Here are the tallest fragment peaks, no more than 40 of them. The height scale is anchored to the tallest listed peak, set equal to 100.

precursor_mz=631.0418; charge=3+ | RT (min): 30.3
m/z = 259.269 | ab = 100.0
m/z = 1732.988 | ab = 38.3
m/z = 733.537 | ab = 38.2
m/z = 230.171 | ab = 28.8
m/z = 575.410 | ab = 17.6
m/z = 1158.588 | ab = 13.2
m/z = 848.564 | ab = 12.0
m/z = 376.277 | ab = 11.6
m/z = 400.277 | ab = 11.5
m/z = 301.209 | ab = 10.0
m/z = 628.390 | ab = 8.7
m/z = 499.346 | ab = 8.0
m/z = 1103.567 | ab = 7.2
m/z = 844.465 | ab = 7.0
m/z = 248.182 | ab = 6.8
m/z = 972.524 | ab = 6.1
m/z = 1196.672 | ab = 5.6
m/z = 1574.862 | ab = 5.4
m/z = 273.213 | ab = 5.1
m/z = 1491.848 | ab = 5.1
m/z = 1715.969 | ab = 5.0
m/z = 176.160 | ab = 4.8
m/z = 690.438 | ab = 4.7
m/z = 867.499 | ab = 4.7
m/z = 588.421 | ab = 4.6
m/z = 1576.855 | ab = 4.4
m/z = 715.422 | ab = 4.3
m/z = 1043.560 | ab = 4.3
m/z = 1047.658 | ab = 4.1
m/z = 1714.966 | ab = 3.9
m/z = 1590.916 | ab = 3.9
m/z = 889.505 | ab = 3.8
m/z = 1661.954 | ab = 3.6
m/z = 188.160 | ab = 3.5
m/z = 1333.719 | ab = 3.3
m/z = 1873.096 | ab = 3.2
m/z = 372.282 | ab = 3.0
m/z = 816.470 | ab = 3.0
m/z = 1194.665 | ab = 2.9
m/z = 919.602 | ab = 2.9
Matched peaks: y1 +K[TMT6plex] (376.277) | y2 +K[TMT6plex] (733.537) | y3 +N[Deamidated] (848.564) | y4 +A (919.602) | y5 +Q (1047.658) | y9 (1491.848) | y10 +V (1590.916) | b1 +[TMT6plex]-A (301.209) | b2 +V (400.277) | b3 +V (499.346) | b4 +E (628.390) | b5 +S (715.422) | b6 +E (844.465) | b7 +Q (972.524) | b8 +A (1043.560) | b9 +N[Deamidated] (1158.588) | a1 (273.213) | a2 (372.282) | a6 (816.470) | intact tag (230.171)
ID: [TMT6plex]-AVVESEQAN[Deamidated]K[TMT6plex]K[TMT6plex]
Probability: 99%
Modifications: a TMT 6/10/11-plex tag on the N-terminus, deamidation on N9, a TMT 6/10/11-plex tag on K10 and a TMT 6/10/11-plex tag on K11; Error: +0.3 ppm; Taxon: Bacillus subtilis; Neutral mass: 1890.104 Da; Order taken from the database: none

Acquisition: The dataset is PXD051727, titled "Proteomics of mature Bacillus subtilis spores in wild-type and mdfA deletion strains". The sample analysed here came from Bacillus subtilis PY79. Conditions of this sample: strain: PY79; material: mature spores; extract: high pH reversed-phase peptide fraction; fraction: 3. The enzyme used for digestion was trypsin. Measurements were performed with Orbitrap Fusion as the instrument.